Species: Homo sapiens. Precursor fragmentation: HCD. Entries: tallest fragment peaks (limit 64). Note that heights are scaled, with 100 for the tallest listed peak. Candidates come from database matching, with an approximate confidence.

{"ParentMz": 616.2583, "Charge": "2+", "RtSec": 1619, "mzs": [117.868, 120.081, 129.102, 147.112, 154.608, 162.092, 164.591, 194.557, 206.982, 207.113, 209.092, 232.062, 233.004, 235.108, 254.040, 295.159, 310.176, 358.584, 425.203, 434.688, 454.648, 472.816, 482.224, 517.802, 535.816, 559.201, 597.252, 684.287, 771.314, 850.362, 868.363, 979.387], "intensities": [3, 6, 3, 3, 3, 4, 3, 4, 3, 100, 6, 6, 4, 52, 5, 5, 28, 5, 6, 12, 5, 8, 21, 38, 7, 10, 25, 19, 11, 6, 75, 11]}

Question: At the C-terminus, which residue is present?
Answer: K, that is, lysine.

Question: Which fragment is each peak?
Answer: 147.112 = y1, 310.176 = y2, 425.203 = y3, 482.224 = y4, 597.252 = y5, 684.287 = y6, 771.314 = y7, 868.363 = y8, 434.688 = y8(2+), 235.108 = b2, 129.102 = y1-18, 850.362 = y8-18, 207.113 = a2, 559.201 = internal-PSSDGD, 120.081 = imm F

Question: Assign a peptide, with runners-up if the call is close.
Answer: SFEPSSDGDYK [99%]

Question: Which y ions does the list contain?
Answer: y1, y2, y3, y4, y5, y6, y7 and y8.

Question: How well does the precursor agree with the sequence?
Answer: From the calculated m/z, 616.2593, an error of -1.6 ppm follows.

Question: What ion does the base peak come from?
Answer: The signal at m/z 207.113 corresponds to a2, namely the first 2 residues (SF), charge 1+, minus CO.